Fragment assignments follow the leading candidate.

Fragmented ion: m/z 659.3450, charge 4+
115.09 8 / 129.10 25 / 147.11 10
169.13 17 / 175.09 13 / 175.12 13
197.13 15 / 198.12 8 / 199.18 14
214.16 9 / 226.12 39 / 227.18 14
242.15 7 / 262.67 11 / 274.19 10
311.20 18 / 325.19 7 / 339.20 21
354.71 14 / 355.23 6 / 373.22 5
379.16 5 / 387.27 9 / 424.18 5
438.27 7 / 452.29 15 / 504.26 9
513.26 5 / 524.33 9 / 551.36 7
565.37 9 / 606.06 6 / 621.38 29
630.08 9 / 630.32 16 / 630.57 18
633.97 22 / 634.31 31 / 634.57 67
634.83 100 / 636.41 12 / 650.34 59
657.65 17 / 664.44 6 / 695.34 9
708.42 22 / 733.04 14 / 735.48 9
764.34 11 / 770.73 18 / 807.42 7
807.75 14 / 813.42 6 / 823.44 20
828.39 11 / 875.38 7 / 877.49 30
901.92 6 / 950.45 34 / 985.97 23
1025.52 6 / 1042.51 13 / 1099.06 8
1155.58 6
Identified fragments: 634.83 -> y21 4+ M+1; 634.57 -> y21 4+; 226.12 -> int PQ; 950.45 -> y15 2+; 634.31 -> y15 3+ M+1; 621.38 -> y5; 985.97 -> y16 2+; 633.97 -> y15 3+; 708.42 -> y6; 339.20 -> int PQL; 823.44 -> y7; 770.73 -> y19 3+; 311.20 -> y5 2+; 169.13 -> a2; 657.65 -> y16 3+; 197.13 -> b2; 452.29 -> int PQLL; 354.71 -> y6 2+; 733.04 -> y18 3+; 199.18 -> int LL-CO; 227.18 -> int LL; 1042.51 -> y17 2+; 175.12 -> y1; 636.41 -> int PQLLIA; 262.67 -> y4 2+; 828.39 -> y13 2+; 764.34 -> y12 2+; 274.19 -> y2; 695.34 -> y17 3+; 524.33 -> y4; 387.27 -> y3; 565.37 -> int PQLLI; 504.26 -> y8-H2O 2+; 214.16 -> int QL-CO; 735.48 -> b7; 198.12 -> int PQ-CO; 1099.06 -> y18 2+; 242.15 -> int QL; 438.27 -> b4; 551.36 -> b5; 325.19 -> b3; 664.44 -> b6; 901.92 -> y14 2+; 1155.58 -> y19 2+; 1025.52 -> y8; 813.42 -> y20 3+; 373.22 -> int PFK; 513.26 -> y8 2+
Candidate peptides:
1. VPQLLIAPFKEEDEW(ox)DSPHIVR, probability 0.90
Formula: C121H184N30O36; Calculated monoisotopic mass: 2633.3490 Da; Precursor error: +0.7 ppm; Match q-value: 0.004; Species: Mus musculus; Neutral mass: 2633.351 Da

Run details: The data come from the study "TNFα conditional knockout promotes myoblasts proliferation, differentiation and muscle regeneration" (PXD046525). Sample species: Mus musculus. Protease used: trypsin. Measured on Orbitrap Exploris 480 (HCD).